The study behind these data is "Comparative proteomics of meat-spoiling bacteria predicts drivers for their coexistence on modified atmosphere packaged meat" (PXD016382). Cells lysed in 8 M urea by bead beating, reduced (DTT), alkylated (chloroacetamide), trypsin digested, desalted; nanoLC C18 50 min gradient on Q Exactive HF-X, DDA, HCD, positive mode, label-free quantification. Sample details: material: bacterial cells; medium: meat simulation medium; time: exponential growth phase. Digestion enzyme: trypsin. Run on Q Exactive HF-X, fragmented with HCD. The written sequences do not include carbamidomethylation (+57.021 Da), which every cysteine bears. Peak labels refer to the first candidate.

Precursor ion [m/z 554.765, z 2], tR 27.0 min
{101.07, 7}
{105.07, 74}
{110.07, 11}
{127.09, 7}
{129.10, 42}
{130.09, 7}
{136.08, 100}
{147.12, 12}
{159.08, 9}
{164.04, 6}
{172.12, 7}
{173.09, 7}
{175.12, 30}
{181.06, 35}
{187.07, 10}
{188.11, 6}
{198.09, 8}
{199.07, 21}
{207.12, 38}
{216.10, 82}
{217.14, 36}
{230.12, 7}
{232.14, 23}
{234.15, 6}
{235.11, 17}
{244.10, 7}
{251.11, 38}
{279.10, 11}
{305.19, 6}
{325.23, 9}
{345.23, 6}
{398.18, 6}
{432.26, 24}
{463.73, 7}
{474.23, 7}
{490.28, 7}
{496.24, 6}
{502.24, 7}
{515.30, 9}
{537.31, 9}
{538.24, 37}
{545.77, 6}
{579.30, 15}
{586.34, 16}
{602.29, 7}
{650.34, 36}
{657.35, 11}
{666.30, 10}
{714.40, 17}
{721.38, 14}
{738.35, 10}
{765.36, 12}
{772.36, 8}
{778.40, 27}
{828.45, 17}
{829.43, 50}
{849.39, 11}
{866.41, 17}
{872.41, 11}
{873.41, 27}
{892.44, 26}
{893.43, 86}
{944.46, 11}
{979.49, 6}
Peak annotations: y1 175.12 | y2 232.14 | y3 345.23 | y4 432.26 | y5 579.30 | y6 650.34 | y7 721.38 | y8 778.40 | y9 893.43 | b2 216.10 | y5-CH4SO 515.30 | y6-CH4SO 586.34 | y8-CH4SO 714.40 | y10-H2O^2 502.24 | b2-H2O 198.09 | b2-NH3 199.07 | a2 188.11 | internal-N[Deamidated]GA 244.10 | Q immonium 101.07
Ranked matches: {"SQN[Deamidated]GAAM[Oxidation]SIGR": "99%"}
Modified residues: deamidation on N3 and oxidation on M7
Formula: C42H73N15O18S
Theoretical neutral mass: 1107.4979 Da
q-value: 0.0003
Order not shown by the fragments: S1-Q2